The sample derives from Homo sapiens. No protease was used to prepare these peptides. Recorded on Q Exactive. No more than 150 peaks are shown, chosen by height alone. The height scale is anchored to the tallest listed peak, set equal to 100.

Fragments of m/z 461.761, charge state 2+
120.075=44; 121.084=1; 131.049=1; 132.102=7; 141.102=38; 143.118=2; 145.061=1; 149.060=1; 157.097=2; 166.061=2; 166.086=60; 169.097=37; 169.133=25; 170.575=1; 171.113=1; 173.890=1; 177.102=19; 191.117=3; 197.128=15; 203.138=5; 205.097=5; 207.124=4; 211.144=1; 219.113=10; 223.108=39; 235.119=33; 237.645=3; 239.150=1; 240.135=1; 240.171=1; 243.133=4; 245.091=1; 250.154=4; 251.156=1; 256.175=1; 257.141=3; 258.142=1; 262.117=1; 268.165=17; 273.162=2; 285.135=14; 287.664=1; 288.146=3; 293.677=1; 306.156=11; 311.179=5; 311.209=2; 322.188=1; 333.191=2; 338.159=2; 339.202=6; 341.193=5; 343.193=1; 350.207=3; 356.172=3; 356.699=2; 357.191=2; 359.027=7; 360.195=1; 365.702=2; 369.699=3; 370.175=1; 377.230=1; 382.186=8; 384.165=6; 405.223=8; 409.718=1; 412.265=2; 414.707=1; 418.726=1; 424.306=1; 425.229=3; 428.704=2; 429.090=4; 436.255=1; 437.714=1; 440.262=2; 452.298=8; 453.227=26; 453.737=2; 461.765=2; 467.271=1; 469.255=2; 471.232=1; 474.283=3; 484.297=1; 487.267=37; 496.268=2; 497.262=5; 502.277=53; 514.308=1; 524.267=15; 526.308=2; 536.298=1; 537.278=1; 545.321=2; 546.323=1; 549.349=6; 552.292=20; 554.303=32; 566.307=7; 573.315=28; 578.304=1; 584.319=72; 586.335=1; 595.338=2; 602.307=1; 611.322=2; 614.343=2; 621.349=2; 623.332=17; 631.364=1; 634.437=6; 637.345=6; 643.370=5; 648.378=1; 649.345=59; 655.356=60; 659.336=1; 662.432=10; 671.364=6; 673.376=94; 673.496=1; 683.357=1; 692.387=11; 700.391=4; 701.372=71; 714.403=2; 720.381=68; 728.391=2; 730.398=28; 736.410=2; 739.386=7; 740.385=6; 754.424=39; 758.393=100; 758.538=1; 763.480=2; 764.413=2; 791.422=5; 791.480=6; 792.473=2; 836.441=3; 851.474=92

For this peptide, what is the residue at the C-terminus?
L/I, that is, leucine or isoleucine.

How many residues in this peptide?
It contains 9 residues.

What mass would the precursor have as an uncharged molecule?
Mass (neutral) 921.507 Da, computed as (m/z − 1.00728) × 2.

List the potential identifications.
APVAPHFAL (firm)

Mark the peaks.
y1: 132.10
y2: 203.14
y3: 350.21
y4: 487.27
y5: 584.32
y6: 655.36
y7: 754.42
y8: 851.47
b2: 169.10
b3: 268.17
b4: 339.20
b5: 436.26
b6: 573.32
b7: 720.38
b8: 791.42
y4-H2O: 469.26
b3-H2O: 250.15
a2: 141.10
a3: 240.17
a4: 311.21
a6: 545.32
a7: 692.39
internal APH: 306.16
internal HFA: 356.17
internal PHF: 382.19
internal VAPH: 405.22
internal APHF: 453.23
internal PVAPH: 502.28
internal PVAPHF: 649.35
b3-H2O M+1: 251.16
a6 M+1: 546.32
Probable second peptide in the scan: SPRVGGFGF, 2+, precursor 462.24. Ions: y1 166.09, y2 223.11, b3 341.19, y3 370.18, b4 440.26, b6 554.30, b7 701.37, y7 739.39, b8 758.39, y8 836.44